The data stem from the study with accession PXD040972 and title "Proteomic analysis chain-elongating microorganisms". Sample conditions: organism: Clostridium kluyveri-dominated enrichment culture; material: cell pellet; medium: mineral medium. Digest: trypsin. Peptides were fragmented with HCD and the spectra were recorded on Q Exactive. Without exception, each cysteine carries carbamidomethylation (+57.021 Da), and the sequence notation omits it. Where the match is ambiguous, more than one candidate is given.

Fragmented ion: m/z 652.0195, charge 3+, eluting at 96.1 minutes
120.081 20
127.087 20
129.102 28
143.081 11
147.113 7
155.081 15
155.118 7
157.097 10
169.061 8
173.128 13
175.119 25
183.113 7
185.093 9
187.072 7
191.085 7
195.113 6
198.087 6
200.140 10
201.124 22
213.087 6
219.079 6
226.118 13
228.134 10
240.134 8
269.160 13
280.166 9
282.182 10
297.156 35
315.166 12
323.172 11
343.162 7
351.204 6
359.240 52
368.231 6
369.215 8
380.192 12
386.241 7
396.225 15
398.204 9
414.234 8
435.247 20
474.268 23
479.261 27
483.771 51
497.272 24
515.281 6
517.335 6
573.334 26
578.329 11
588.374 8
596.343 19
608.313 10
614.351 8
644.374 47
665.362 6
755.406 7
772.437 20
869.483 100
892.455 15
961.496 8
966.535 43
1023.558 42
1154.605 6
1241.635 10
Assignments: 175.119 is y1+ +R; 359.240 is y3+ +AL; 474.268 is y4+ +D; 573.334 is y5+ +V; 644.374 is y6+ +A; 772.437 is y7+ +Q; 869.483 is y8+ +P; 435.247 is y8++; 966.535 is y9+ +P; 483.771 is y9++; 1023.558 is y10+ +G; 1154.605 is y11+ +M; 1241.635 is y12+ +S; 157.097 is b2+ +VG; 315.166 is b4+ +GT; 414.234 is b5+ +V; 515.281 is b6+ +T; 614.351 is b7+ +V; 755.406 is y7-NH3+; 297.156 is b4-H2O+; 396.225 is b5-H2O+; 497.272 is b6-H2O+; 596.343 is b7-H2O+; 129.102 is a2+; 386.241 is a5+; 127.087 is internal-GP-CO; 155.081 is internal-GP; 173.128 is internal-TV-CO; 183.113 is internal-TV-H2O; 187.072 is internal-DA; 191.085 is internal-SM-CO; 195.113 is internal-PP; 201.124 is internal-TV; 219.079 is internal-SM; 226.118 is internal-PQ; 323.172 is internal-PPQ; 380.192 is internal-GPPQ
Proposed sequence: VGGTVTVVSMGPPQAVDALR [0.99]
Modifications: none
Theoretical neutral mass: 1953.0353 Da
Error: +0.7 ppm
Explained intensity: 75%
Bond coverage: 16 of 19